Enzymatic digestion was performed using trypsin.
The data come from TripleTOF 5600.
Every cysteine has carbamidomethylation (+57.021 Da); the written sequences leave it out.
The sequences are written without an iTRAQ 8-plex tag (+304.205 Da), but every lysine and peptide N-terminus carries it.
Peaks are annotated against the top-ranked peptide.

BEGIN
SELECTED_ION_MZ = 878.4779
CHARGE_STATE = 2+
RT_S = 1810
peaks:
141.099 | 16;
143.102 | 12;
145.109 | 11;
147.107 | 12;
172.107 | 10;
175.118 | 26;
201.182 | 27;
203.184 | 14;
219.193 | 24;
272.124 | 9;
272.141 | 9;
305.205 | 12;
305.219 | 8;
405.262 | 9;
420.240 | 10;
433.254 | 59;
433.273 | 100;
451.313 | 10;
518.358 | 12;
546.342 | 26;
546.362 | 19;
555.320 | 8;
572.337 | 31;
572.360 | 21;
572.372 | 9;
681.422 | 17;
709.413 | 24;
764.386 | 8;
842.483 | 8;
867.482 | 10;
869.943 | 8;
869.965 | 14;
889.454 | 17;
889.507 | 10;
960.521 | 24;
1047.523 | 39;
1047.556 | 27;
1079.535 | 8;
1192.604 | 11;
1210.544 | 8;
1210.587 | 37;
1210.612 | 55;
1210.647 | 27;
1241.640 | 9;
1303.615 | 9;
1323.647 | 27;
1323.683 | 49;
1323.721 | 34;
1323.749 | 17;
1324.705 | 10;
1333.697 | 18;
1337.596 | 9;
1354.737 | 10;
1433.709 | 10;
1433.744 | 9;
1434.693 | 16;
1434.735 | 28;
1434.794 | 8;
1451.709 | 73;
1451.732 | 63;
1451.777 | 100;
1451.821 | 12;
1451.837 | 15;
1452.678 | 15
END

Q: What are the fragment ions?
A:
175.12,y1
572.36,y5
960.52,y9
1047.56,y10
1210.61,y11
1323.68,y12
433.27,b1
546.36,b2
709.41,b3
867.48,b5
1241.64,b9
1354.74,b10
272.14,y2-NH3
555.32,y5-NH3
1192.60,y11-H2O
518.36,a2
681.42,a3
869.97,p-NH3++

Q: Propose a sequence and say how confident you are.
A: QLYSASTEGLLNR
Certainty: 99%
Other candidates: none

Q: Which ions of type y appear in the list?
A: y1, y5, y9, y10, y11 and y12.

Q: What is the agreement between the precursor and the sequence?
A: The m/z should be 878.4808 in theory, so the error is -3.3 ppm.